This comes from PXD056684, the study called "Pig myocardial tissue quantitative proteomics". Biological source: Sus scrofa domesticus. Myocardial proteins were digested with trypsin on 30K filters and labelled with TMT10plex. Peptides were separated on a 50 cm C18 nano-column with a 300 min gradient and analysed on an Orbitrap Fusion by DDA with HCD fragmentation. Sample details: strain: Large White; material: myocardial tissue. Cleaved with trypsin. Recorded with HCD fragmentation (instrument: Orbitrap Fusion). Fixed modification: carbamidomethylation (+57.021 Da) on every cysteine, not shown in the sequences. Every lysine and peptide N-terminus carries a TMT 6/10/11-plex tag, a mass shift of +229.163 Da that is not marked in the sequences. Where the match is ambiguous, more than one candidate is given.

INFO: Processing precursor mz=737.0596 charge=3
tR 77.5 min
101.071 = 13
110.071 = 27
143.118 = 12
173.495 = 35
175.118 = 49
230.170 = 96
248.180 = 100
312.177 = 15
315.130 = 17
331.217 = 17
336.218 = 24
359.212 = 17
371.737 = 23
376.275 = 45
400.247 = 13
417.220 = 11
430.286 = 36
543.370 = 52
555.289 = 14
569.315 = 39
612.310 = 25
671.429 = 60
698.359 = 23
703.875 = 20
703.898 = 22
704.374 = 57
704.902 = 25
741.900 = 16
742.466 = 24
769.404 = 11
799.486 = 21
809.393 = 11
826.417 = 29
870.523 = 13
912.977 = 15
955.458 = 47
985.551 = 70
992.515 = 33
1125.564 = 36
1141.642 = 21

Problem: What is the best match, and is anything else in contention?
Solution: TVLQAGADVGIEQEGTVHR (fairly confident, 90%)

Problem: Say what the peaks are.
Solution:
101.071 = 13 Q immonium
110.071 = 27 H immonium
143.118 = 12 ?
173.495 = 35 ?
175.118 = 49 y1
230.170 = 96 cleaved tag
248.180 = 100 ?
312.177 = 15 y2
315.130 = 17 internal QEG
331.217 = 17 b1
336.218 = 24 ?
359.212 = 17 ?
371.737 = 23 ?
376.275 = 45 ?
400.247 = 13 ?
417.220 = 11 ?
430.286 = 36 b2
543.370 = 52 b3
555.289 = 14 ?
569.315 = 39 y5
612.310 = 25 ?
671.429 = 60 b4
698.359 = 23 y6
703.875 = 20 ?
703.898 = 22 ?
704.374 = 57 ?
704.902 = 25 ?
741.900 = 16 ?
742.466 = 24 b5
769.404 = 11 ?
799.486 = 21 b6
809.393 = 11 y7-NH3
826.417 = 29 y7
870.523 = 13 b7
912.977 = 15 ?
955.458 = 47 y8
985.551 = 70 b8
992.515 = 33 ?
1125.564 = 36 y10
1141.642 = 21 b10

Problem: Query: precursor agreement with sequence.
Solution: The m/z should be 737.0640 in theory, so the error is -6.0 ppm.

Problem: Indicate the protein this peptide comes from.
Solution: Obscurin (OBSCN, A0A8W4FKS7), residues 2714 to 2732 (other genes whose proteins hold it: 4).